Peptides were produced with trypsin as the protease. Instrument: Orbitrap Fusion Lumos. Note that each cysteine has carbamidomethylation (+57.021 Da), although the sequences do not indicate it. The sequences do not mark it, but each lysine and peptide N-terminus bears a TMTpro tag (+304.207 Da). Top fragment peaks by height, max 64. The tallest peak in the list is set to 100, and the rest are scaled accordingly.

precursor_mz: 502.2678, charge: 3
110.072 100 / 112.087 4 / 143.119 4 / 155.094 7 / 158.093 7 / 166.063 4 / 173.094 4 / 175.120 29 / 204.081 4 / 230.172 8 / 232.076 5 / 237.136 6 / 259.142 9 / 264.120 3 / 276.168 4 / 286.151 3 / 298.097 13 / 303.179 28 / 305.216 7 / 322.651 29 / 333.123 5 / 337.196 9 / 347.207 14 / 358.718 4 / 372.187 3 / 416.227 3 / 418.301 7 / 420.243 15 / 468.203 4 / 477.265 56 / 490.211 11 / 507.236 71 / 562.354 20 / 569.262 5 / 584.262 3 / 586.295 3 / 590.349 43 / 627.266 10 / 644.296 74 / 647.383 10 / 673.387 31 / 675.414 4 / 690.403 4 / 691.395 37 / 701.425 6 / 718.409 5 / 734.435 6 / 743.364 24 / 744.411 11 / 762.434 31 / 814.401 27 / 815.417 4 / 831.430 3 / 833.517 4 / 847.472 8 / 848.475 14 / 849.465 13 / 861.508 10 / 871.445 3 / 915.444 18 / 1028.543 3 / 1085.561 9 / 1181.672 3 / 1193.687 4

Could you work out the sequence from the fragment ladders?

In neutral form, the 3+ precursor at m/z 502.2678 has a mass of 1503.782 Da.

The y series goes from the C-terminus, and its starting value is water plus a proton (19.018):
y1 175.120: +156.102 = R
y2 276.168: +101.048 = T
y3 347.207: +71.039 = A
y4 507.236: +160.029 = C(+57.02)
y5 644.296: +137.060 = H
y6 743.364: +99.068 = V
y7 814.401: +71.037 = A
y8 915.444: +101.043 = T
y9 1028.543: +113.099 = L/I
y10 1085.561: +57.018 = G
Step from the final y ion to the whole peptide (MH+): 419.23 = D with the terminal +304.21

Starting from a proton (1.007), the b series reads from the N-terminus:
b1 420.243: +419.236 = D with the terminal +304.21
b2 477.265: +57.022 = G
b3 590.349: +113.084 = L/I
b4 691.395: +101.046 = T
b5 762.434: +71.039 = A
b6 861.508: +99.074 = V

Match: DGLTAVHCATR, calculated mass 1503.779 Da. Note that the steps do not separate L from I.

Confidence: 99%
Peak assignments:
  110.072 imm(H)
  112.087 imm(R-NH3)
  158.093 y1-NH3
  173.094 internal TA
  175.120 y1
  204.081 internal CA-CO
  232.076 internal CA
  237.136 internal VH
  259.142 y2-NH3
  276.168 y2
  298.097 internal HC
  305.216 intact tag
  322.651 y5^2+
  333.123 internal CAT
  347.207 y3
  372.187 y6^2+
  420.243 b1
  468.203 internal AVHC
  477.265 b2
  490.211 y4-NH3
  507.236 y4
  562.354 a3
  590.349 b3
  627.266 y5-NH3
  644.296 y5
  673.387 b4-H2O
  691.395 b4
  734.435 a5
  743.364 y6
  762.434 b5
  814.401 y7
  861.508 b6
  915.444 y8
  1028.543 y9
  1085.561 y10